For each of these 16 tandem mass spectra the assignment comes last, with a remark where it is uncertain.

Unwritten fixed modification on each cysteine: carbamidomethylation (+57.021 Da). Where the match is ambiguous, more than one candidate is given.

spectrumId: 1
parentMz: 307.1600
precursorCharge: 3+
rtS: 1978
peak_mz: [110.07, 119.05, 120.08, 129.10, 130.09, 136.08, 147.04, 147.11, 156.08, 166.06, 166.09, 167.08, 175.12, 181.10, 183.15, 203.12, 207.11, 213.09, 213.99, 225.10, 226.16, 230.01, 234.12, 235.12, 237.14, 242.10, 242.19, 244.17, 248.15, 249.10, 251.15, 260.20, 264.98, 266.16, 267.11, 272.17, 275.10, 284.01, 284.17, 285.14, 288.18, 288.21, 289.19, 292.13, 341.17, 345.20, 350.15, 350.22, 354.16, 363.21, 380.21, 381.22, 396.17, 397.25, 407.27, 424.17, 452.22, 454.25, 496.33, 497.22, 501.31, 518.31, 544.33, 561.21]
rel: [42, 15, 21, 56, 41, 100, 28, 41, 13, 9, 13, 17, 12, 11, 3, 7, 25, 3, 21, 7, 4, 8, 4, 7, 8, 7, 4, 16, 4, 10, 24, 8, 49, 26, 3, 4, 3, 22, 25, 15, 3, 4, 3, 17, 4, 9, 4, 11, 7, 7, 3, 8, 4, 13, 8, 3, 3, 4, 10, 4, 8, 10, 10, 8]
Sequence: YQMVIHK as its M+1 isotope
Probability correct: 45%
Other candidates: YQ(+0.98)MVIHK (prob. 20%)
Fragment annotation (first sequence):
immonium H: 110.07
y1-H2O: 129.10
y1-NH3: 130.09
immonium Y: 136.08
y1: 147.11
y2-H2O: 266.16
b2-NH3: 275.10
y2: 284.17
b2: 292.13
int VIH: 350.22
y3: 397.25
y4: 496.33

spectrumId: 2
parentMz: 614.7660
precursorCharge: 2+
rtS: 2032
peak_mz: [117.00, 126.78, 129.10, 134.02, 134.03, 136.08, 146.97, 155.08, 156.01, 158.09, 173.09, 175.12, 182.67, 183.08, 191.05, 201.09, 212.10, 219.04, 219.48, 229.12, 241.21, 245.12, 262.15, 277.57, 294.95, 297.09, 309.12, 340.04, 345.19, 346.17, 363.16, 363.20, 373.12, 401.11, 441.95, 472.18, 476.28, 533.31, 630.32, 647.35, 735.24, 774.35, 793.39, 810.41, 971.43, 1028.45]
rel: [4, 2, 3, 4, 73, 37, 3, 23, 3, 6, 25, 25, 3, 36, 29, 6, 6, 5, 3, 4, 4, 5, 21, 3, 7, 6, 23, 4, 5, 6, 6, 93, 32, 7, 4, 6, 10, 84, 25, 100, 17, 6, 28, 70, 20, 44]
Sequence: EAGCYN(+0.98)GITSR
Probability correct: 95%
Other candidates: none found
Calculated monoisotopic mass: 1227.5190 Da; Bond coverage: 7 of 10; Organism: Homo sapiens
Fragment annotation:
immonium Y: 136.08
y1-NH3: 158.09
a2: 173.09
y1: 175.12
b2-H2O: 183.08
b2: 201.09
y2-NH3: 245.12
y2: 262.15
y3-H2O: 345.19
y3-NH3: 346.17
y3: 363.20
y4: 476.28
y5: 533.31
y6-H2O: 630.32
b7-H2O: 735.24
y7-H2O: 793.39
y8: 971.43
y9: 1028.45

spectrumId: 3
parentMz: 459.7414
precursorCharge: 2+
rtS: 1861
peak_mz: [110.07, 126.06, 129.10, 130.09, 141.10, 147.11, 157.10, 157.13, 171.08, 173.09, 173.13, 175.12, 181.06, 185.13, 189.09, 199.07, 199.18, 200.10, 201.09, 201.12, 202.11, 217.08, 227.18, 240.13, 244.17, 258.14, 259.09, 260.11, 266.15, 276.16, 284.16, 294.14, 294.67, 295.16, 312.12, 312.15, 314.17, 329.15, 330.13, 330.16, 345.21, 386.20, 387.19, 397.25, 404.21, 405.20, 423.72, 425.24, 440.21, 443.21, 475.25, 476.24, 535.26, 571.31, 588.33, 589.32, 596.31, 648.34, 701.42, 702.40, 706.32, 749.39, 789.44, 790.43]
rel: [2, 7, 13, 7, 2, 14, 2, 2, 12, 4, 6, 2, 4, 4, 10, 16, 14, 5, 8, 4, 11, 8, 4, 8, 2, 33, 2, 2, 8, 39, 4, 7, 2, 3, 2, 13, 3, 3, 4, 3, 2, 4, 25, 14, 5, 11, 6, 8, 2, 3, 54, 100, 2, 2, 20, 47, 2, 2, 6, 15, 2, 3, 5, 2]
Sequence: ESLIAQ(+0.98)EK
Probability correct: 99%
Other candidates: none found
Calculated monoisotopic mass: 917.4706 Da; Bond coverage: 7 of 7; Organism: Homo sapiens
Fragment annotation:
y1-H2O: 129.10
y1-NH3: 130.09
y1: 147.11
int IA-CO: 157.13
int AQ(+0.98)-CO: 173.09
int SL-CO: 173.13
int IA: 185.13
a2: 189.09
b2-H2O: 199.07
int LI-CO: 199.18
int AQ(+0.98): 201.09
int SL: 201.12
b2: 217.08
int LI: 227.18
y2-H2O: 258.14
int Q(+0.98)E: 259.09
y2: 276.16
y5^2: 295.16
int AQ(+0.98)E-H2O: 312.12
b3-H2O: 312.15
int IAQ(+0.98): 314.17
int AQ(+0.98)E: 330.13
b3: 330.16
y3-H2O: 387.19
y3: 405.20
b4-H2O: 425.24
int IAQ(+0.98)E: 443.21
y4: 476.24
y5-H2O: 571.31
y5: 589.32
y6: 702.40
y7: 789.44

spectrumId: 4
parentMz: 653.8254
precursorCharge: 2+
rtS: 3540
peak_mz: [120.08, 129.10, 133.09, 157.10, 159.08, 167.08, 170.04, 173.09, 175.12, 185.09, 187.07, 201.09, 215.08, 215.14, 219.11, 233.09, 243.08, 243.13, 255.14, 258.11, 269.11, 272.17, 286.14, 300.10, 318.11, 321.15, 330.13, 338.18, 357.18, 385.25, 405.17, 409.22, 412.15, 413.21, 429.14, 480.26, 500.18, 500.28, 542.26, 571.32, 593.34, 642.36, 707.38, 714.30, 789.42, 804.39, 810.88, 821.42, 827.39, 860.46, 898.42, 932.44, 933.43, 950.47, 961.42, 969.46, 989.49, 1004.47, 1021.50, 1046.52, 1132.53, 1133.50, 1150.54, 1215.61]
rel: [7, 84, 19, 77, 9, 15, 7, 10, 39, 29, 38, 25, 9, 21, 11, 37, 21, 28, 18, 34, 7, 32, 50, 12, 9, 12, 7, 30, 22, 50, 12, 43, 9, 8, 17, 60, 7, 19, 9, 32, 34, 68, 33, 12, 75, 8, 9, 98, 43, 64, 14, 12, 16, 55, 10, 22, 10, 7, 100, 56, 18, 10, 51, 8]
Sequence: (+43.01)-LEAENNLAAYR
Probability correct: 99%
Other candidates: none found
Calculated monoisotopic mass: 1305.6313 Da; Bond coverage: 10 of 10; Organism: Homo sapiens
Fragment annotation:
a1: 129.10
b1: 157.10
int EA-CO: 173.09
y1: 175.12
int EA: 201.09
b2: 286.14
y2-NH3: 321.15
int EAE: 330.13
y2: 338.18
b3: 357.18
y3: 409.22
int NNLA: 413.21
y4: 480.26
y5: 593.34
y6: 707.38
b6: 714.30
y7-NH3: 804.39
y7: 821.42
b7: 827.39
b8: 898.42
y8-NH3: 933.43
y8: 950.47
b9: 969.46
y9-NH3: 1004.47
y9: 1021.50
b10: 1132.53
y10: 1150.54

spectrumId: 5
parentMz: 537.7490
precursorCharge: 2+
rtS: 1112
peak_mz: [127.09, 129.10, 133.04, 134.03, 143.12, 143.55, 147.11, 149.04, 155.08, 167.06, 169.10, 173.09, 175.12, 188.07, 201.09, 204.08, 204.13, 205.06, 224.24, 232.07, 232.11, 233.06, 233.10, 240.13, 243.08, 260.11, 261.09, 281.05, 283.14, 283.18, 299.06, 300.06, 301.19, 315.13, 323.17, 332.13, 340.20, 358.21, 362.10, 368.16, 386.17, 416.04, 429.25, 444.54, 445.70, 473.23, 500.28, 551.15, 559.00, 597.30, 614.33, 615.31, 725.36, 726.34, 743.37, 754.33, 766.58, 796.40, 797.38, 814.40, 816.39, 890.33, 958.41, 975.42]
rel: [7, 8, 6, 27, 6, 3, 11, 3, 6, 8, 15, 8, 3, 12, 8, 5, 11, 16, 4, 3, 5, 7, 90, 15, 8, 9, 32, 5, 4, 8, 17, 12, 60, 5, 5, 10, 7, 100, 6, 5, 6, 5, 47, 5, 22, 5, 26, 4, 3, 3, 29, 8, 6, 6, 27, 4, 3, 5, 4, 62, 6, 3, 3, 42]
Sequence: VCAENAAGPGK as its M+1 isotope
Probability correct: 90%
Other candidates: none found
Calculated monoisotopic mass: 1072.4971 Da; Bond coverage: 9 of 10; Organism: Homo sapiens
Fragment annotation:
int GP-CO: 127.09
y1-H2O: 129.10
immonium C(cam): 133.04
y1: 147.11
int GP: 155.08
int AE-CO: 173.09
int AE: 201.09
int CA-CO: 204.08
y2: 204.13
int CA: 232.07
a2: 232.11
b2: 260.11
int AGPG: 283.14
y3-H2O: 283.18
y3: 301.19
int AEN: 315.13
y4-H2O: 340.20
y4: 358.21
int AENA: 386.17
y5: 429.25
y6: 500.28
y7-NH3: 597.30
y7: 614.33
y8-H2O: 725.36
y8-NH3: 726.34
y8: 743.37
y9-H2O: 796.40
y9-NH3: 797.38
y9: 814.40

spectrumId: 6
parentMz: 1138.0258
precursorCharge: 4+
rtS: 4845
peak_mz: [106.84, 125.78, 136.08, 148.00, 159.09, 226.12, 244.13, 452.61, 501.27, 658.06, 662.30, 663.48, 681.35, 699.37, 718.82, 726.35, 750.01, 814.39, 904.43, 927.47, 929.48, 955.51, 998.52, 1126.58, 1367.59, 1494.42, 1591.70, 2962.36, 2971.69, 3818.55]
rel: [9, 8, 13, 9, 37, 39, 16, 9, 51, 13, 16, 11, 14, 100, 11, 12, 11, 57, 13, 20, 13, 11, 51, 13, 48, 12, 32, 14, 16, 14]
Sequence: SEMIWNFHCWVESWMTRPDLQPGYEGWQALDPTPQEK
Probability correct: 60%
Other candidates: none found
Fragment annotation:
immonium Y: 136.08
immonium W: 159.09
int QP: 226.12
y4: 501.27
y6-H2O: 681.35
y6: 699.37
y7: 814.39
y8: 927.47
y9: 998.52
y10: 1126.58
b21^2: 1367.59

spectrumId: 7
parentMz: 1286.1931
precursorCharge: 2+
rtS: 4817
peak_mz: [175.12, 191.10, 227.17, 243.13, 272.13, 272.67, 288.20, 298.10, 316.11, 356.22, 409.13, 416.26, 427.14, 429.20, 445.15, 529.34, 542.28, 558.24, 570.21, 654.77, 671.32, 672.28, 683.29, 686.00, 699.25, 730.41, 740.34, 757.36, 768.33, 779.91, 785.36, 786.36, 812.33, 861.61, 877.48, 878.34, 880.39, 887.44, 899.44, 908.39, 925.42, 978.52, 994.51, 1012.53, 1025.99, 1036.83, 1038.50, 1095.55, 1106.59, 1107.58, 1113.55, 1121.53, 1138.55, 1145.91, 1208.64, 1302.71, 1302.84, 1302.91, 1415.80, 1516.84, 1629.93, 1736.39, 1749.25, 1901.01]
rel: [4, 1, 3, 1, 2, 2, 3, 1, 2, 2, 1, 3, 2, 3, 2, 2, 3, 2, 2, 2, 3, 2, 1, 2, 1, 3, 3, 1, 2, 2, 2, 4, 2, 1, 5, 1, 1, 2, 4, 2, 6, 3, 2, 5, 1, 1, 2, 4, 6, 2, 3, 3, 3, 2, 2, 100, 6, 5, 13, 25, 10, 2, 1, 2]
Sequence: LLEGEENR(+0.98)ITIPVQTFSNLQIR
Probability correct: 85%
Other candidates: LLEGEEN(+0.98)RITIPVQTFSNLQIR (prob. 15%)
Calculated monoisotopic mass: 2570.3704 Da; Bond coverage: 17 of 21; Organism: Homo sapiens
Fragment annotation (first sequence):
y1: 175.12
b2: 227.17
int LE: 243.13
int NR(+0.98): 272.13
y2: 288.20
int EGE-H2O: 298.10
int EGE: 316.11
b3: 356.22
y3: 416.26
int LEGE: 429.20
int EGEE: 445.15
y4: 529.34
b5: 542.28
b6: 671.32
y6: 730.41
a7: 757.36
b7-NH3: 768.33
b7: 785.36
y7: 877.48
b8-NH3: 925.42
y8: 978.52
b9-NH3: 1038.50
y9: 1106.59
b10-H2O: 1138.55
y11: 1302.71
y12: 1415.80
y13: 1516.84
y14: 1629.93

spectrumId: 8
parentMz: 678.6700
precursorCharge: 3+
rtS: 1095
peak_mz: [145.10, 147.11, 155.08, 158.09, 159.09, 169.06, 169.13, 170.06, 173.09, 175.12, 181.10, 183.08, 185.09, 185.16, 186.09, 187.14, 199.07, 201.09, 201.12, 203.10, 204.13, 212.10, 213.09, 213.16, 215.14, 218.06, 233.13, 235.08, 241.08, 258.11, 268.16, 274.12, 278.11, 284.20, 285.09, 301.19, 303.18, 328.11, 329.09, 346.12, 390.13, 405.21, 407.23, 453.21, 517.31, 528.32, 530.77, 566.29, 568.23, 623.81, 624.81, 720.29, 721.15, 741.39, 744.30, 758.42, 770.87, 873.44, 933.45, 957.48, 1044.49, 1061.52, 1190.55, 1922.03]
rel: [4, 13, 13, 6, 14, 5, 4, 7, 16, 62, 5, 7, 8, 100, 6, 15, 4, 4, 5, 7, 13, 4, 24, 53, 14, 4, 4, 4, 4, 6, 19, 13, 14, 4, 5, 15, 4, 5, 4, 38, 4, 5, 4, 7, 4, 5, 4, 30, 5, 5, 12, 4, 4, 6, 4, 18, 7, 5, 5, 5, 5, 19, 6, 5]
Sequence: VLATLCGQESTDTERAPGK as its M+1 isotope
Probability correct: 90%
Other candidates: none found
Calculated monoisotopic mass: 2031.9895 Da; Bond coverage: 9 of 18; Organism: Homo sapiens
Fragment annotation:
y1: 147.11
a2: 185.16
y2: 204.13
b2: 213.16
b3: 284.20
y3: 301.19
int CGQ: 346.12
y5: 528.32
y7-NH3: 741.39
y7: 758.42
y8: 873.44
y10-NH3: 1044.49
y10: 1061.52

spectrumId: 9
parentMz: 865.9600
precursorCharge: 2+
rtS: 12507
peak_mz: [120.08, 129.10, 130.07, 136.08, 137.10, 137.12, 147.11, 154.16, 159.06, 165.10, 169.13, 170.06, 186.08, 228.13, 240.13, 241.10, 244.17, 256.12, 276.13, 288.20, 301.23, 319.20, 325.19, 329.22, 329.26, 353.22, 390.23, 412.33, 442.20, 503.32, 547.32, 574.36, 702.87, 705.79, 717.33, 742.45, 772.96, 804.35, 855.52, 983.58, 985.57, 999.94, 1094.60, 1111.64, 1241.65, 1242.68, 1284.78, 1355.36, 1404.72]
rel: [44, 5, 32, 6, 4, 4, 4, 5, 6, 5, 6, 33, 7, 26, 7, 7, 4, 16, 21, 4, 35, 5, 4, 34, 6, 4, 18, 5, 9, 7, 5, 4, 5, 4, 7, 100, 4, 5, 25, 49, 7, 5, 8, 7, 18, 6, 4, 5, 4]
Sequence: (+42.01)-MLWFQGAIPAAIATAK
Probability correct: 90%
Other candidates: none found
Calculated monoisotopic mass: 1729.9225 Da; Bond coverage: 9 of 15; Organism: Homo sapiens
Fragment annotation:
immonium F: 120.08
y1-H2O: 129.10
y1: 147.11
int PAA: 240.13
int FQ: 276.13
y3: 319.20
int AIPA: 353.22
y4: 390.23
y5: 503.32
y12-H2O^2: 547.32
y6: 574.36
y8: 742.45
y9: 855.52
y11: 983.58
y12-NH3: 1094.60
y12: 1111.64

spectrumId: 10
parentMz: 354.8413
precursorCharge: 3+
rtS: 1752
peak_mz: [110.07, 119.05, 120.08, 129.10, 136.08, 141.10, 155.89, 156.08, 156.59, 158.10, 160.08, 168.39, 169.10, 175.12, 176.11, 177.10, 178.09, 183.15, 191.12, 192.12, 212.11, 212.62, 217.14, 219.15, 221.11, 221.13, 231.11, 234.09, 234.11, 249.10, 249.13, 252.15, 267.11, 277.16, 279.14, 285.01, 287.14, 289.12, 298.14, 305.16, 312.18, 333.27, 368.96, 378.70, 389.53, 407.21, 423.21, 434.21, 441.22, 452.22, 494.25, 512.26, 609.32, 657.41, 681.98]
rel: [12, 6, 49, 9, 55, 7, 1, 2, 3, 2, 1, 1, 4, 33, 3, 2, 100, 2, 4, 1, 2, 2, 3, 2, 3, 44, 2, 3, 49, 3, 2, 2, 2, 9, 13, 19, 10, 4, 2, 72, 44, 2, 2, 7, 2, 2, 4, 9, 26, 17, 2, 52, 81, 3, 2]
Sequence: (+42.01)-YTFPAEHR
Probability correct: 99%
Other candidates: none found
Calculated monoisotopic mass: 1061.4930 Da; Bond coverage: 6 of 7; Organism: Homo sapiens
Fragment annotation:
immonium H: 110.07
immonium F: 120.08
immonium Y: 136.08
int PA-CO: 141.10
y2^2: 156.59
y1-NH3: 158.10
int PA: 169.10
y1: 175.12
a1: 178.09
y3-H2O^2: 212.11
int TF-CO: 221.13
int TF-H2O: 231.11
int EH-H2O: 249.10
int TF: 249.13
int EH: 267.11
a2: 279.14
b2-H2O: 289.12
int PAE: 298.14
y5^2: 305.16
y2: 312.18
y6^2: 378.70
y3-H2O: 423.21
y3: 441.22
y4-H2O: 494.25
y4: 512.26
y5: 609.32

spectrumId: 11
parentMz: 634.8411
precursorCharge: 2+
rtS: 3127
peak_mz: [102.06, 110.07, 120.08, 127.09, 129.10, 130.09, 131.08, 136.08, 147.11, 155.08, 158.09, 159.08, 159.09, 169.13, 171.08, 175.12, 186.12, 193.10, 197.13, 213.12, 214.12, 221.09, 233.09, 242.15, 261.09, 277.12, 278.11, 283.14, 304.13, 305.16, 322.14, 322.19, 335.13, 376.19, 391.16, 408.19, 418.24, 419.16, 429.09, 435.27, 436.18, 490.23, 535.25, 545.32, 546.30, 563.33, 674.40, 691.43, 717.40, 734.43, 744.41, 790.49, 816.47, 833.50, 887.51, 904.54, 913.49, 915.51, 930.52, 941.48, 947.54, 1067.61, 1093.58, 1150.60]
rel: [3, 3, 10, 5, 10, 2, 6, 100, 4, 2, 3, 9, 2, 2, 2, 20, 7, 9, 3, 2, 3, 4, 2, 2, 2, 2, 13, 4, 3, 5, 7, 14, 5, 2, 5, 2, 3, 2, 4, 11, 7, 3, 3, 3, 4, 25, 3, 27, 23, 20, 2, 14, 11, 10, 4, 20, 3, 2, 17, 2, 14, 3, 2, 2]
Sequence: TGYNVK(+43.01)QLFR
Probability correct: 99%
Other candidates: none found
Calculated monoisotopic mass: 1267.6673 Da; Bond coverage: 8 of 9; Organism: Homo sapiens
Fragment annotation:
immonium F: 120.08
a2: 131.08
immonium Y: 136.08
y1-NH3: 158.09
b2: 159.08
y1: 175.12
int NV-CO: 186.12
int GY-CO: 193.10
int NV: 214.12
int GY: 221.09
int QL: 242.15
int YN: 278.11
b3-H2O: 304.13
y2-NH3: 305.16
b3: 322.14
y2: 322.19
int GYN: 335.13
a4: 408.19
y3-NH3: 418.24
b4-NH3: 419.16
y3: 435.27
b4: 436.18
b5: 535.25
y4-H2O: 545.32
y4-NH3: 546.30
y4: 563.33
y5-NH3: 717.40
y5: 734.43
y6-NH3: 816.47
y6: 833.50
y7-NH3: 930.52
y7: 947.54
y8-NH3: 1093.58
y9-NH3: 1150.60

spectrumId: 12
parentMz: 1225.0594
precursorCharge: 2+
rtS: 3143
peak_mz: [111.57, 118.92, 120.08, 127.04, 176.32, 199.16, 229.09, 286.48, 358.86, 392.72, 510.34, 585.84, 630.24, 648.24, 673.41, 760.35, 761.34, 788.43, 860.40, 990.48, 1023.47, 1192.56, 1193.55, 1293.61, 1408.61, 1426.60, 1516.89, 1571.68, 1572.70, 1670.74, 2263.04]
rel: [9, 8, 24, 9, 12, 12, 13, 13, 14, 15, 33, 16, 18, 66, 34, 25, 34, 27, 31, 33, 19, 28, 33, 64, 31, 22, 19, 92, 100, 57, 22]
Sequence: SMFANNLVYDTSDSDDYHLLK as its M+1 isotope
Probability correct: 65%
Other candidates: STFTN(+0.98)NLVYDTSDSDDYHLLK (prob. 15%); STFTNN(+0.98)LVYDTSDSDDYHLLK (prob. 5%)
Fragment annotation (first sequence):
immonium F: 120.08
int NN: 229.09
y4: 510.34
b6-NH3: 648.24
y5: 673.41
b7-H2O: 760.35
b7-NH3: 761.34
y6: 788.43
b8-NH3: 860.40
y8: 990.48
b9-NH3: 1023.47
y10: 1192.56
y11: 1293.61
y12: 1408.61
y13: 1571.68
y14: 1670.74

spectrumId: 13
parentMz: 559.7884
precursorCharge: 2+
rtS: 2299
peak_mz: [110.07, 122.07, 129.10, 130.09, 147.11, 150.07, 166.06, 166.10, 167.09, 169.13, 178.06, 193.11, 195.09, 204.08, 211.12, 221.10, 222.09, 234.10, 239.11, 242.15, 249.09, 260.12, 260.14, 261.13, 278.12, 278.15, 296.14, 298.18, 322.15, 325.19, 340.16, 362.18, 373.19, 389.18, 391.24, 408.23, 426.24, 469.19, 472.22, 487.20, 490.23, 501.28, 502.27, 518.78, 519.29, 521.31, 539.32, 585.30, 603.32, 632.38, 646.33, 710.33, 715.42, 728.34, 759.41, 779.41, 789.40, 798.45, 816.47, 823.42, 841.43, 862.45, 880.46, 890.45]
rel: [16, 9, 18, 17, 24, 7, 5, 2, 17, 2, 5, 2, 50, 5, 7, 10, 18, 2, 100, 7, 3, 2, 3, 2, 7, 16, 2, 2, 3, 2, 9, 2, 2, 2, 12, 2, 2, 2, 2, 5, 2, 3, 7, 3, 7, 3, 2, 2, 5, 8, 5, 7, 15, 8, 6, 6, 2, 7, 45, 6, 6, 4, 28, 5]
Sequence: THTM(+15.99)LQLMK
Probability correct: 99%
Other candidates: none found
Calculated monoisotopic mass: 1117.5624 Da; Bond coverage: 7 of 8; Organism: Homo sapiens
Fragment annotation:
immonium H: 110.07
y1-H2O: 129.10
y1-NH3: 130.09
y1: 147.11
a2: 211.12
b2-H2O: 221.10
b2: 239.11
int LQ: 242.15
int TM(+15.99): 249.09
y2-H2O: 260.14
y2-NH3: 261.13
y2: 278.15
b3-H2O: 322.15
b3: 340.16
int TM(+15.99)L: 362.18
int QLM: 373.19
int M(+15.99)LQ: 389.18
y3: 391.24
b4-H2O: 469.19
b4: 487.20
int TM(+15.99)LQ: 490.23
y4-H2O: 501.28
y4-NH3: 502.27
y4: 519.29
y5: 632.38
b6-H2O: 710.33
y6-CH4SO: 715.42
b6: 728.34
y6: 779.41
y7-CH4SO: 816.47
b7-H2O: 823.42
b7: 841.43
y7-H2O: 862.45
y7: 880.46

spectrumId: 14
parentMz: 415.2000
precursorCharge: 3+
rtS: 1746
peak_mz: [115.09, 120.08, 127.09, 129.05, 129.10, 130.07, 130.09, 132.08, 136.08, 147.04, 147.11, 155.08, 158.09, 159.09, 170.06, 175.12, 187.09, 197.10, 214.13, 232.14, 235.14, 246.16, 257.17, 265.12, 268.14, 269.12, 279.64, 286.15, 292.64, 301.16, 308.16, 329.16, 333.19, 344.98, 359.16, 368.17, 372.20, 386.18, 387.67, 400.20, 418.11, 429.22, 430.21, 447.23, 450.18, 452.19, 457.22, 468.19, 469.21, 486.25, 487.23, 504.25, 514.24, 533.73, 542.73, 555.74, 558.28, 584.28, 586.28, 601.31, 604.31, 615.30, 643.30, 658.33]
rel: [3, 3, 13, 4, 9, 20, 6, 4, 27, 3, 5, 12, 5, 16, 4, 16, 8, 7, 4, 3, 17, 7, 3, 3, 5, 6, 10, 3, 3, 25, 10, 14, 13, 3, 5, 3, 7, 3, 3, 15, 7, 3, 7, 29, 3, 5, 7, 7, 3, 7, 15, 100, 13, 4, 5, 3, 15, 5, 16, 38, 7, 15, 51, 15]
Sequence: GRDAWGPGNSAR
Probability correct: 90%
Other candidates: none found
Calculated monoisotopic mass: 1242.5854 Da; Bond coverage: 10 of 11; Organism: Homo sapiens
Fragment annotation:
int GP-CO: 127.09
int GP: 155.08
y1-NH3: 158.09
immonium W: 159.09
y1: 175.12
b2-NH3: 197.10
b2: 214.13
y2: 246.16
int PGN: 269.12
y6-NH3^2: 292.64
y6^2: 301.16
b3: 329.16
y3: 333.19
a4: 372.20
b4: 400.20
y4-H2O: 429.22
y4-NH3: 430.21
y4: 447.23
y5-H2O: 486.25
y5-NH3: 487.23
y5: 504.25
a5: 558.28
y6-NH3: 584.28
b5: 586.28
y6: 601.31
a6: 615.30
b6: 643.30
y7: 658.33

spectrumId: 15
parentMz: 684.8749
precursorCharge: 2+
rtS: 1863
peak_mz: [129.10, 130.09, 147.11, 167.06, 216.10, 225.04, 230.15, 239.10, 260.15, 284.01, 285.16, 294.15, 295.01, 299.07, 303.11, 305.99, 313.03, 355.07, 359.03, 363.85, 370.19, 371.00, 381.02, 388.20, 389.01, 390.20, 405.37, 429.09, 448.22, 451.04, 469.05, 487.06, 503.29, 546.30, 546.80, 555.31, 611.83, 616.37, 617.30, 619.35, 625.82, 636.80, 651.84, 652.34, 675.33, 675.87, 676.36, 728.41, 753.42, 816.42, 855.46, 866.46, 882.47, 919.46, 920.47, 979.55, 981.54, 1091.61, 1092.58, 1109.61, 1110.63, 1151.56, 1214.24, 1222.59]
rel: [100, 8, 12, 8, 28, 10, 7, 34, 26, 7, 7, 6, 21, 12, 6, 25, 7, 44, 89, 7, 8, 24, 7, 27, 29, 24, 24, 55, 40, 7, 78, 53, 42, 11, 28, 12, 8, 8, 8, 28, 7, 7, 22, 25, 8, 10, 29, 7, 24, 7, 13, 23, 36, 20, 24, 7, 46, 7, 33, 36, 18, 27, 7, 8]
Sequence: MKQVEHILNEK
Probability correct: 99%
Other candidates: none found
Calculated monoisotopic mass: 1367.7231 Da; Bond coverage: 8 of 10; Organism: Homo sapiens
Fragment annotation:
y1-H2O: 129.10
y1-NH3: 130.09
y1: 147.11
b2: 260.15
b3-H2O: 370.19
b3: 388.20
y3: 390.20
y4: 503.29
y9-H2O^2: 546.30
y9-NH3^2: 546.80
y9^2: 555.31
y5: 616.37
y10^2: 619.35
precursor-H2O^2: 675.87
precursor-NH3^2: 676.36
b7: 866.46
y7: 882.47
b8: 979.55
y8: 981.54
y9-NH3: 1092.58
y9: 1109.61

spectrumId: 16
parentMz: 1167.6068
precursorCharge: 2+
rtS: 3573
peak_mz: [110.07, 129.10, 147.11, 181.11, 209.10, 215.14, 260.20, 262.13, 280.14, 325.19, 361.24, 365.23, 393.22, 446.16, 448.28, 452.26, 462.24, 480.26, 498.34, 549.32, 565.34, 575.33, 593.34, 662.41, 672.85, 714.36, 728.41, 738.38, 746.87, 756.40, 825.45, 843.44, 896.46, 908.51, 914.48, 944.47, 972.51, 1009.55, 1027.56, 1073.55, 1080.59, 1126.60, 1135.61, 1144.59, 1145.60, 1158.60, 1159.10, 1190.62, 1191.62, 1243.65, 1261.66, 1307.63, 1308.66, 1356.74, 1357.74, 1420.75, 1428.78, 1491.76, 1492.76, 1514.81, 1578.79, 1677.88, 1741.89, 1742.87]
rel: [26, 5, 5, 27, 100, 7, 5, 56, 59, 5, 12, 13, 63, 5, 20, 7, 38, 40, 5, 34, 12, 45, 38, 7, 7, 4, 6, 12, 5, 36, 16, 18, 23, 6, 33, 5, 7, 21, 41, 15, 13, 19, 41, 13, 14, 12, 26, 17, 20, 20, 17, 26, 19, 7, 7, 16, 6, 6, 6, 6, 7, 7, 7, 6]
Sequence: HAALSIYSALYATM(+15.99)YITSTIK
Probability correct: 99%
Other candidates: none found
Calculated monoisotopic mass: 2333.1977 Da; Bond coverage: 18 of 20; Organism: Homo sapiens
Fragment annotation:
immonium H: 110.07
y1-H2O: 129.10
y1: 147.11
a2: 181.11
b2: 209.10
int IT: 215.14
y2: 260.20
b3-H2O: 262.13
b3: 280.14
y3: 361.24
a4: 365.23
b4: 393.22
y4: 448.28
a5: 452.26
b5-H2O: 462.24
b5: 480.26
y5: 549.32
a6: 565.34
b6-H2O: 575.33
b6: 593.34
y6: 662.41
b13-H2O^2: 672.85
a7: 728.41
b7: 756.40
b8: 843.44
b9-H2O: 896.46
y8-CH4SO: 908.51
b9: 914.48
y8: 972.51
b10-H2O: 1009.55
b10: 1027.56
y9: 1073.55
y10-CH4SO: 1080.59
y10-H2O: 1126.60
precursor-CH4SO^2: 1135.61
y10: 1144.59
y10 13C: 1145.60
precursor-H2O^2: 1158.60
precursor-NH3^2: 1159.10
b11: 1190.62
b11 13C: 1191.62
b12-H2O: 1243.65
b12: 1261.66
y11: 1307.63
y12-CH4SO: 1356.74
y12-CH4SO 13C: 1357.74
y12: 1420.75
y13: 1491.76
y13 13C: 1492.76
y14-CH4SO: 1514.81
y14: 1578.79
y15-CH4SO: 1677.88
y15: 1741.89

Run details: The specimen is from Homo sapiens. The protease here was trypsin. Frag. method: HCD.